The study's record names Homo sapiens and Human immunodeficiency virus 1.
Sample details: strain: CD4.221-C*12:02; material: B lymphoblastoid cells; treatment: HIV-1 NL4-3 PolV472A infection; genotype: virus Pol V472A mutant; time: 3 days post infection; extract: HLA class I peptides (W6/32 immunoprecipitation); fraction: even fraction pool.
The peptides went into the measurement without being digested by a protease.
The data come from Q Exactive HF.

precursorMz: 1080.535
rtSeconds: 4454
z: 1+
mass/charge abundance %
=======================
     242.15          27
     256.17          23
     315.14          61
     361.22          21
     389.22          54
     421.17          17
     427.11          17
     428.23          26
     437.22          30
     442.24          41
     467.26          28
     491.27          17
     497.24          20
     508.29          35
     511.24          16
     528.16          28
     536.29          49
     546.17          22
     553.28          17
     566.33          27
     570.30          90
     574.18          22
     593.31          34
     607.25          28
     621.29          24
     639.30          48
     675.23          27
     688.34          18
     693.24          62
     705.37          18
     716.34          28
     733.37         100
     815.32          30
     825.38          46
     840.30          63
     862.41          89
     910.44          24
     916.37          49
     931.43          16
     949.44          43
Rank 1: AAIWQYESL (very high)
Modifications: none | Elemental formula: C51H73N11O15 | Calculated mass: 1079.5288 Da | Backbone bonds with an ion: 6 of 8 | Stretches of unproven order: A1-I3
Annotation: {"511.24": "y4", "639.30": "y5", "825.38": "y6", "256.17": "b3", "442.24": "b4", "570.30": "b5", "733.37": "b6", "862.41": "b7", "949.44": "b8", "621.29": "y5-H2O", "553.28": "b5-NH3", "716.34": "b6-NH3", "931.43": "b8-H2O", "705.37": "a6", "315.14": "int(WQ)", "421.17": "int(QYE)", "428.23": "int(IWQ)", "607.25": "int(WQYE)"}